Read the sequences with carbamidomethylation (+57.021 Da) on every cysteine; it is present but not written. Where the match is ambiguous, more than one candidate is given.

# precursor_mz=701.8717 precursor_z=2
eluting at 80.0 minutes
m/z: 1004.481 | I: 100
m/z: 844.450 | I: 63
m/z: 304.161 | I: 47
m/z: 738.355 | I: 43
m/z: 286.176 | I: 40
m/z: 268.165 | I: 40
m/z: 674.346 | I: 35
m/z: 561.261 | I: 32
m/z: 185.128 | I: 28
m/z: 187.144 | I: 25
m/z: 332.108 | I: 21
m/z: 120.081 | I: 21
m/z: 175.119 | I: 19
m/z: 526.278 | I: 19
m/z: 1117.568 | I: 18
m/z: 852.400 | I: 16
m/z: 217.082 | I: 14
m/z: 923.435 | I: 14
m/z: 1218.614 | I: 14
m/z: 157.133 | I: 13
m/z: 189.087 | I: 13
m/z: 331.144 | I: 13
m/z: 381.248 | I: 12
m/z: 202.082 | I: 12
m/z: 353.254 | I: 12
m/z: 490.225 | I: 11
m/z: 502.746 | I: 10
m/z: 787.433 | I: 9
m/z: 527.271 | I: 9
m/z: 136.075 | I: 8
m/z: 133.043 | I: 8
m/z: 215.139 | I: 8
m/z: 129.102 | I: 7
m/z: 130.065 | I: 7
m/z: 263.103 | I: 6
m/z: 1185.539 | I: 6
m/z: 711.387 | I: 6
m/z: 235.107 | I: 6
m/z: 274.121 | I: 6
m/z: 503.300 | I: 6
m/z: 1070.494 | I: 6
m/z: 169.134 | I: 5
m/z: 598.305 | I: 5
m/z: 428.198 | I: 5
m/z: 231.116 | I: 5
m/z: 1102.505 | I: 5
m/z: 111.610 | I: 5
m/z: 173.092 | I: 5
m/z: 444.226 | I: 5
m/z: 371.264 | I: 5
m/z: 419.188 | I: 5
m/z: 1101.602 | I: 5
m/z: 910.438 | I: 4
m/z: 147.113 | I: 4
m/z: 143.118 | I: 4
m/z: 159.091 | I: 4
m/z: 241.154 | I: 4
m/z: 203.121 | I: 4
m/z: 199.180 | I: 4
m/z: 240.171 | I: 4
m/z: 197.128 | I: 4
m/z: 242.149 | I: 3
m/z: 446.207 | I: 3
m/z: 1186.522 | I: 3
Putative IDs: {"LATICGLIAADER": "firm, 99%"}
Elemental formula: C59H103N17O20S | Monoisotopic mass: 1401.7286 Da | Bond coverage: 11 of 12 | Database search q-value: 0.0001 | Protein: Acyl-[acyl-carrier-protein] desaturase (AXG93_4548s1100, A0A176W9S2) | Position in protein: 293-305 | Observed mass: 1401.729 Da
Fragment matches: {"133.043": "C(cam) immonium", "157.133": "a2+", "173.092": "int. AT", "175.119": "y1+", "185.128": "b2+", "187.144": "int. TI-CO", "197.128": "int. TI-H2O", "215.139": "int. TI", "268.165": "b3-H2O+", "274.121": "int. IC", "286.176": "b3+", "304.161": "y2+", "331.144": "int. ICG", "381.248": "b4-H2O+", "419.188": "y3+", "444.226": "int. ICGL", "446.207": "int. ATIC", "490.225": "y4+", "502.746": "y9++", "561.261": "y5+", "598.305": "b6-H2O+", "674.346": "y6+", "711.387": "b7-H2O+", "787.433": "y7+", "844.450": "y8+", "1004.481": "y9+", "1117.568": "y10+", "1218.614": "y11+"}

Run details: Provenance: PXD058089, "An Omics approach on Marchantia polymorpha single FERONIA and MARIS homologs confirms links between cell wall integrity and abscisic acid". Sample origin: Marchantia polymorpha. Sample conditions: run type: fraction series; material: thallus with rhizoids; pooled conditions: Tak-1, Tak-2, Mpfer-1, Mpmri-1; extract: strong cation exchange fractionation; fraction: SCX fraction 7. Proteins were cut into peptides with trypsin. Fragment spectra were generated by HCD and measured on Q Exactive Plus.